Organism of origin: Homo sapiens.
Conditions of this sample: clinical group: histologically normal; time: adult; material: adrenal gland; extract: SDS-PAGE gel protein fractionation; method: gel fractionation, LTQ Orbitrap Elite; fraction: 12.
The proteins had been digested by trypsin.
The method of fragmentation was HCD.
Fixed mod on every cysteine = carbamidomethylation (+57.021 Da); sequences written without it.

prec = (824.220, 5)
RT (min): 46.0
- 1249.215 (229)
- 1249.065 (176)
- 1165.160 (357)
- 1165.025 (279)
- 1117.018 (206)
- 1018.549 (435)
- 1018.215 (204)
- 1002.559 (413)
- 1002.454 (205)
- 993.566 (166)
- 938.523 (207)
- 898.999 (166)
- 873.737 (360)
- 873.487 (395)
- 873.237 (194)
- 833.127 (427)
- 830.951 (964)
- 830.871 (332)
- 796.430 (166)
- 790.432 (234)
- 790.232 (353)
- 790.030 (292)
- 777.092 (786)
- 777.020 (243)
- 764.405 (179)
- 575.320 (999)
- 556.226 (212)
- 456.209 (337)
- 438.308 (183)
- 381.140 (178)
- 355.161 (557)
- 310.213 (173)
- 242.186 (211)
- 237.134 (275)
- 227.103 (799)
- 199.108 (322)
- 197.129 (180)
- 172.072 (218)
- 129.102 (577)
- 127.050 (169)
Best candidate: GNPEQTPVLKPEEEAPAPEVGASKPEGIDSRPETLHPGR via the M+1 peak
Confidence: 60%
Neutral mass: 4116.064 Da (M+1 peak)
What each peak is:
172.07,b2
381.14,b4-NH3
575.32,y10(2+)